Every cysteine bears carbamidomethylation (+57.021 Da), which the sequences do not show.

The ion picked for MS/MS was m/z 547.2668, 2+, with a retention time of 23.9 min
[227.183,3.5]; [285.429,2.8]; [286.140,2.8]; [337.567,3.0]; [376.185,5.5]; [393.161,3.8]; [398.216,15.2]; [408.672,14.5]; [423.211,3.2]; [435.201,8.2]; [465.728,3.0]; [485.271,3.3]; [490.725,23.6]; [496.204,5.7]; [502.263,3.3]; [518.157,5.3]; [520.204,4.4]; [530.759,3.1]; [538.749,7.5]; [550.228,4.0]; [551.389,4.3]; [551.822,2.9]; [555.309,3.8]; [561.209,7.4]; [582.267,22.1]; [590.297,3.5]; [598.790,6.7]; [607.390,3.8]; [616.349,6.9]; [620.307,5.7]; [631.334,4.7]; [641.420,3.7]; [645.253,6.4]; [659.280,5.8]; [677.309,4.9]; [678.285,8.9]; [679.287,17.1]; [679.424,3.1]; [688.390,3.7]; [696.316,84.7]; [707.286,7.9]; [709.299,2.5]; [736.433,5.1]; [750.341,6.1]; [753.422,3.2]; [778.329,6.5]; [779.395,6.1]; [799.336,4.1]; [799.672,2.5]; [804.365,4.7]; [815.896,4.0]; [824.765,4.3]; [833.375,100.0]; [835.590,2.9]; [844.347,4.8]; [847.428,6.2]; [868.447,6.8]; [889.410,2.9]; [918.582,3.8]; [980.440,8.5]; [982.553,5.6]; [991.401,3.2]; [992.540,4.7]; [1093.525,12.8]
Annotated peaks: 435.201 is y3; 582.267 is y4; 696.316 is y5; 833.375 is y6; 980.440 is y7; 490.725 is y7(2+); 398.216 is b3; 679.287 is y5-NH3; 408.672 is y6-NH3(2+); 538.749 is precursor-NH3(2+); 1093.525 is precursor; 393.161 is int NFM
ID: IFHNFMER
How sure: 0.99
Mods: none | Chemical formula: C50H72N14O12S | Precursor mass error: +1.4 ppm | Explained intensity: 57% | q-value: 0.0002 | Specificity: one end was not made by the enzyme

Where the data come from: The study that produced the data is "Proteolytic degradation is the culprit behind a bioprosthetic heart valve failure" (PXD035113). Species sampled: Homo sapiens. Digestion enzyme: trypsin. Spectrometer: maXis.